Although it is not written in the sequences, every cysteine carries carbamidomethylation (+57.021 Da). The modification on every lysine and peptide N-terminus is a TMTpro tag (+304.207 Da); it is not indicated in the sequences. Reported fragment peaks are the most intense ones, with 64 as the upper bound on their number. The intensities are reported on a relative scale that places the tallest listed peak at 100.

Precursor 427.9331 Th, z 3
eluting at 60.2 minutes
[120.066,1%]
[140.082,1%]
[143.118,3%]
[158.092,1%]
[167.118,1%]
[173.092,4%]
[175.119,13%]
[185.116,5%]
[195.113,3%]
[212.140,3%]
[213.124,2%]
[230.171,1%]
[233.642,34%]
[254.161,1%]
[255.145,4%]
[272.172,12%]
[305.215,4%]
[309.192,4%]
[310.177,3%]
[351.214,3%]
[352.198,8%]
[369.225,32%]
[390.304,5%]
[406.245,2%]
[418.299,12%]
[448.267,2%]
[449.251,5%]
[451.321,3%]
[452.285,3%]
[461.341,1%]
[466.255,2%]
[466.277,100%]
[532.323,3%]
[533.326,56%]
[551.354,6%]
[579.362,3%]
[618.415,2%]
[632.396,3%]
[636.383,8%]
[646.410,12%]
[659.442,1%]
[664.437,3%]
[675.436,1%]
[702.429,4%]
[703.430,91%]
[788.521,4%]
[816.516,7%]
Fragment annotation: y1 +R = 175.119, y2 +P = 272.172, y3 +P = 369.225, y3^2 = 185.116, y4 +P = 466.277, y4^2 = 233.642, y5 +L = 579.362, y6 +G = 636.383, b1 +I = 418.299, b2 +D = 533.326, b3 +I = 646.410, b4 +G = 703.430, b5 +L = 816.516, y1-NH3 = 158.092, y2-H2O = 254.161, y2-NH3 = 255.145, y3-H2O = 351.214, y3-NH3 = 352.198, y4-H2O = 448.267, y4-NH3 = 449.251, a1 = 390.304, a3 = 618.415, a4 = 675.436, a5 = 788.521, internal PP-CO = 167.118, internal PP = 195.113, tag ion = 305.215
Candidates:
1. IDIGLPPPR [99%]
Calculated monoisotopic mass: 1280.7777 Da; Share of listed intensity explained: 89%; Source protein: Large ribosomal subunit protein mL38 (Mrpl38, Q8K2M0); Position in protein: 88-96; Organism: Mus musculus; Stretches of unproven order: none

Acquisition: The sample analysed here came from Mus musculus. Sample conditions: extract: streptavidin-enriched biotinylated proteins; fraction: fraction 7. Proteins were proteolysed with trypsin. Fragmentation = HCD.